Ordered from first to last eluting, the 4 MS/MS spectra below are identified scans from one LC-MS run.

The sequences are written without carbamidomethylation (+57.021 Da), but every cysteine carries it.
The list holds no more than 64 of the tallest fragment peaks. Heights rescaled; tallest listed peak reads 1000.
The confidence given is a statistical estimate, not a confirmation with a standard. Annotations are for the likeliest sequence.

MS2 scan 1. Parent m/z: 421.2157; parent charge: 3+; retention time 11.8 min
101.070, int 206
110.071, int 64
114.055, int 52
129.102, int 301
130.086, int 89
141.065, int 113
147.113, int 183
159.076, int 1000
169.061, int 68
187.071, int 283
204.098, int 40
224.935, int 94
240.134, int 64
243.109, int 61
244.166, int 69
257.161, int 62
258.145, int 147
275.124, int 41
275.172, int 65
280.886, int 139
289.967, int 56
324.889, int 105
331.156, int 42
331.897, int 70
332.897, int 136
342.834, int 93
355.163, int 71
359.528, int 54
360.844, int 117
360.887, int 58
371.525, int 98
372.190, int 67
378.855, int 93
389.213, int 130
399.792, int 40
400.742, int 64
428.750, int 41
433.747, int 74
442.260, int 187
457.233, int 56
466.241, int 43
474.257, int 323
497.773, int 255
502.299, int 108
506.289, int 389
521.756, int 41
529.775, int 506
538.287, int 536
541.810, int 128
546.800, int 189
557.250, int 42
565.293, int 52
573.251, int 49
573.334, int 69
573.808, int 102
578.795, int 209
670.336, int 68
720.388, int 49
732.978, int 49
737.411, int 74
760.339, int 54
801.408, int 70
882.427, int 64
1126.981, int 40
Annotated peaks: y1 +K 147.11 | y2 +Q 275.17 | y3 +N 389.21 | y4 +I 502.30 | y5 +A 573.33 | y7 2+ +RA 400.74 | y8 2+ +M[+15.9949] 474.26 | y9 2+ +Q 538.29 | y10 2+ +A 573.81 | b2 +DA 187.07 | b7 760.34 | y1-H2O 129.10 | y1-NH3 130.09 | y2-H2O 257.16 | y2-NH3 258.15 | y3-NH3 372.19 | y8-CH4SO 2+ 442.26 | y9-CH4SO 2+ 506.29 | y9-NH3 2+ 529.78 | y10-CH4SO 2+ 541.81 | y10-NH3 2+ 565.29 | b2-H2O 169.06 | a2 159.08 | internal NQ 243.11 | Imm-Q 101.07
Possible peptides:
1. DAQM[+15.9949]RAAINQK, firm, 99%
Modifications: oxidation on M4
Formula: C50H88N18O18S
Monoisotopic mass: 1260.6245 Da
Precursor mass error: +0.6 ppm
Taxon: Homo sapiens
Order taken from the database: R5-A6

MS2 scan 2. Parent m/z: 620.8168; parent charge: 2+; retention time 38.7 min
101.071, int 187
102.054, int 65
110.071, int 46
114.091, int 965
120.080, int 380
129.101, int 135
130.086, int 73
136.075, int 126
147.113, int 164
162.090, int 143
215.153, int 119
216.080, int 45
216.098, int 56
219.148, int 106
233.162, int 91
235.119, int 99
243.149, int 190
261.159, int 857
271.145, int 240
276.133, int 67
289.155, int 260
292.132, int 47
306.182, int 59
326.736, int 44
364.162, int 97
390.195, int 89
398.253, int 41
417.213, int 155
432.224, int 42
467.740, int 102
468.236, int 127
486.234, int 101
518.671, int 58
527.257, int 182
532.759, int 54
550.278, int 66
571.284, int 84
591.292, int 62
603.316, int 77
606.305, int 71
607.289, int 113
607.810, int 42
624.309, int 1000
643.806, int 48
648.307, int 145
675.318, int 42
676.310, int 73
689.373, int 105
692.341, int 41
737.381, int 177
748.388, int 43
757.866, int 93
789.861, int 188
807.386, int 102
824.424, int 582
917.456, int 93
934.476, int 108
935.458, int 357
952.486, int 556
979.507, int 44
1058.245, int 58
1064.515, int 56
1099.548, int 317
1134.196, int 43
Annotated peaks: y1 +K 147.11 | y2 +N 261.16 | y3 +E 390.20 | y4 +H 527.26 | y5 +P 624.31 | y7 +SL 824.42 | y8 +Q 952.49 | y9 +F 1099.55 | y9 2+ 550.28 | b2 +[+42.0106]-VF 289.16 | b3 +Q 417.21 | y1-H2O 129.10 | y1-NH3 130.09 | y5-H2O 606.31 | y5-NH3 607.29 | y7-NH3 807.39 | y8-H2O 934.48 | y8-NH3 935.46 | y8-H2O 2+ 467.74 | y8-NH3 2+ 468.24 | b2-H2O 271.15 | b4-H2O 486.23 | a1 114.09 | internal QS 216.10 | internal PH 235.12 | internal FQ 276.13 | internal PHE 364.16 | Imm-Q 101.07 | Imm-E 102.05 | Imm-H 110.07 | Imm-F 120.08
Possible peptides:
1. [+42.0106]-VFQSLPHENK, firm, 99%
Modifications: acetylation on the N-terminus
Formula: C56H85N15O17
Monoisotopic mass: 1239.6248 Da
Precursor mass error: -4.6 ppm
Taxon: Homo sapiens
Order taken from the database: S4-L5

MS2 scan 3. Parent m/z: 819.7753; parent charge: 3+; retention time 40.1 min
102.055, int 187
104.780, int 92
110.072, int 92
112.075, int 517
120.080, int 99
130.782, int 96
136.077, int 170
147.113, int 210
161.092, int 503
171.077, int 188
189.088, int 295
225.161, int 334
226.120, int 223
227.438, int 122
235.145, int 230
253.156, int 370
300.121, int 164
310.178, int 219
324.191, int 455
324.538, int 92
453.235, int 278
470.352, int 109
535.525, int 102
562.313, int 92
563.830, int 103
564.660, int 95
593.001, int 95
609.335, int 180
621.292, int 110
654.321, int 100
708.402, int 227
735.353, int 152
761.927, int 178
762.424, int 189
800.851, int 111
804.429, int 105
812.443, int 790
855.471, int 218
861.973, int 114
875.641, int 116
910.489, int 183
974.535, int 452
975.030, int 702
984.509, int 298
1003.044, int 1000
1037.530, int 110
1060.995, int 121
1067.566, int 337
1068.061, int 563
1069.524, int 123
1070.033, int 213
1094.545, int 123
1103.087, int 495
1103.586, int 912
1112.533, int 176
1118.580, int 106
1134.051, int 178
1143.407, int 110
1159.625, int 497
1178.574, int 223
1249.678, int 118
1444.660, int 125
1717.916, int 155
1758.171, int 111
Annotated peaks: y1 +K 147.11 | y14 2+ 761.93 | y15 2+ +T 812.44 | y16 2+ +V 861.97 | y18 2+ +PQ 974.54 | y19 2+ +G 1003.04 | y20 2+ +E 1067.57 | y21 2+ +A 1103.09 | y22 2+ +L 1159.63 | b2 +[+42.0106]-PL 253.16 | b3 +A 324.19 | b4 +E 453.24 | b2-H2O 235.15 | a1 112.08 | a2 225.16 | internal PQ 226.12 | Imm-E 102.06 | y14 2+ M+1 762.42 | y18 2+ M+1 975.03 | y20 2+ M+1 1068.06 | y21 2+ M+1 1103.59
Possible peptides:
1. [+42.0106]-PLAEGPQVTGPIEVPAARAEERK, good, 90%
Modifications: acetylation on the N-terminus
Formula: C107H177N31O35
Monoisotopic mass: 2456.3023 Da
Precursor mass error: +0.7 ppm
Taxon: Homo sapiens
Order taken from the database: P6-Q7, G10-R22

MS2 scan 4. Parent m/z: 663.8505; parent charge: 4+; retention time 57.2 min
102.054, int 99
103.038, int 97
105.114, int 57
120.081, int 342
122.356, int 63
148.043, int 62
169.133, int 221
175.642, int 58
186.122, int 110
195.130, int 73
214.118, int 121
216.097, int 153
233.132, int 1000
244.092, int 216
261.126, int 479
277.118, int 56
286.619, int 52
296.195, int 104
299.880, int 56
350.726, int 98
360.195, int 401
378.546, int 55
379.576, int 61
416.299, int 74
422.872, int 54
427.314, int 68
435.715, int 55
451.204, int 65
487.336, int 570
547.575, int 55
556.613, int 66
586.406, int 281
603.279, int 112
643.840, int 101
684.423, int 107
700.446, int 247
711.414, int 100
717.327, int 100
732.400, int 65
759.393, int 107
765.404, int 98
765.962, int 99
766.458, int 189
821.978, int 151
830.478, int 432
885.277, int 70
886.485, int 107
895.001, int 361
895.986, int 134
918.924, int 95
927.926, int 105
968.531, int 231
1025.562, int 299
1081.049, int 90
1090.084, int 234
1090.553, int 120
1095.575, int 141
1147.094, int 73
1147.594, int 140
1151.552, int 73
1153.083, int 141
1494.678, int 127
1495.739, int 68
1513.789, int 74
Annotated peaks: y3 +LRK 416.30 | y4 +A 487.34 | y5 +V 586.41 | y6 +N 700.45 | y6 2+ 350.73 | y12 2+ 684.42 | y13 2+ +Y 765.96 | y14 2+ +E 830.48 | y15 2+ +E 895.00 | y16 2+ +F 968.53 | y17 2+ +N 1025.56 | y18 2+ +E 1090.08 | y19 2+ +N 1147.09 | b2 +M[+15.9949]L 261.13 | b3 +V 360.20 | b5 +NE 603.28 | b6 +N 717.33 | y14-NH3 2+ 821.98 | y15-NH3 2+ 886.49 | b3-CH4SO 296.20 | b15-NH3 2+ 918.92 | a2 233.13 | internal VN-CO 186.12 | internal VN 214.12 | internal NE-CO 216.10 | internal NE 244.09 | internal FE 277.12 | Imm-E 102.05 | Imm-F 120.08 | y19 2+ M+1 1147.59
Possible peptides:
1. M[+15.9949]LVNENFEEYLRALDVNVALRK, firm, 99%
Modifications: oxidation on M1
Formula: C117H190N32O36S
Monoisotopic mass: 2651.3741 Da
Precursor mass error: -0.5 ppm
Taxon: Homo sapiens
Order taken from the database: M1-L2, L11-V16, L20-K22

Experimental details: Species: Homo sapiens. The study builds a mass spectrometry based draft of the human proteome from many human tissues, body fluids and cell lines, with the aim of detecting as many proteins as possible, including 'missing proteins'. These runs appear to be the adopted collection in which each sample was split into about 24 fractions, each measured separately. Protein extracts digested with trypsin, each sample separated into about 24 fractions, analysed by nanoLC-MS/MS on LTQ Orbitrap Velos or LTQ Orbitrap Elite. Digest: trypsin. For these spectra the fragmentation method was HCD.